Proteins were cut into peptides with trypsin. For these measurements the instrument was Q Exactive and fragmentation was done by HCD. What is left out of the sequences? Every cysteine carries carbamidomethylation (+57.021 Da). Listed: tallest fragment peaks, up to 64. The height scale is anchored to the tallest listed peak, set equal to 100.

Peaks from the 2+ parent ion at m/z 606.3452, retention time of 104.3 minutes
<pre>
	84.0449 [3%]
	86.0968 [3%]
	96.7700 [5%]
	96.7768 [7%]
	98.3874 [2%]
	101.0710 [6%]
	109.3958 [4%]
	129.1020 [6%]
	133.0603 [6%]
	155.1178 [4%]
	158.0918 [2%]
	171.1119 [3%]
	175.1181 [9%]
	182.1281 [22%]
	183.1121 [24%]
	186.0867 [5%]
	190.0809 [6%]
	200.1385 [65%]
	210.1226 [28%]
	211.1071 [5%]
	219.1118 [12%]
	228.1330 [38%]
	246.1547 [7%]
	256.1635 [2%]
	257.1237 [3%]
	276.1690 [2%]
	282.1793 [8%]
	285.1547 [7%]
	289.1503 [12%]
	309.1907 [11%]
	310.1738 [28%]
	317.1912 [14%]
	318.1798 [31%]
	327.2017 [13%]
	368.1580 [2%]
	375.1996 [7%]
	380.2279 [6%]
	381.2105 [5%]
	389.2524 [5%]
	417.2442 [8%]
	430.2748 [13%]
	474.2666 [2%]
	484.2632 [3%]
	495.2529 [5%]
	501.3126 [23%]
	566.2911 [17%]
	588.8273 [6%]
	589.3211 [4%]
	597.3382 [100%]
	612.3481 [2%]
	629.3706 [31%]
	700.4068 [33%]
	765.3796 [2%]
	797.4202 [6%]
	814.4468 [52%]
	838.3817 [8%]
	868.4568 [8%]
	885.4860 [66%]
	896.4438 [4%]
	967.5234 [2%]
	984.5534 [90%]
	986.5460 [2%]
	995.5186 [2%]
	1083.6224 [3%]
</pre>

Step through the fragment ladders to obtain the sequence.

Neutral mass 1210.676 Da (precursor m/z 606.3452, 2+).

y series, read from the C-terminus, beginning at water plus a proton (19.018):
y1 175.1181: +156.1003 = R
y2 246.1547: +71.0366 = A
y3 317.1912: +71.0365 = A
y4 430.2748: +113.0836 = L/I
y5 501.3126: +71.0378 = A
y6 629.3706: +128.0580 = Q
y7 700.4068: +71.0362 = A
y8 814.4468: +114.0400 = N
y9 885.4860: +71.0392 = A
y10 984.5534: +99.0674 = V
y11 1083.6224: +99.0690 = V
From the last y ion to the intact peptide (MH+): 128.06 = Q

b ladder from the N-terminus, baseline proton = 1.007:
b2 228.1330: +227.1257 = a mass that would fit A + R, or L/I + N, or Q + V
b3 327.2017: +99.0687 = V

The matching sequence is QVVANAQALAAR, which has a calculated mass of 1210.678 Da. The mass differences alone cannot distinguish L from I.

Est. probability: 0.99
Fragment annotation:
84.04: imm. Q-NH3
86.10: imm. L/I
101.07: a1
158.09: y1-NH3
171.11: int VA
175.12: y1
186.09: int AN
200.14: a2
210.12: b2-H2O
211.11: b2-NH3
228.13: b2
246.15: y2
256.16: int ALA
257.12: int ANA
285.15: int VAN
309.19: b3-H2O
310.17: b3-NH3
317.19: y3
327.20: b3
380.23: b4-H2O
381.21: b4-NH3
430.27: y4
484.26: y10-NH3 2+
495.25: b5-NH3
501.31: y5
566.29: b6-NH3
597.34: p-H2O 2+
612.35: y6-NH3
629.37: y6
700.41: y7
765.38: b8-NH3
797.42: y8-NH3
814.45: y8
868.46: y9-NH3
885.49: y9
967.52: y10-NH3
984.55: y10
1083.62: y11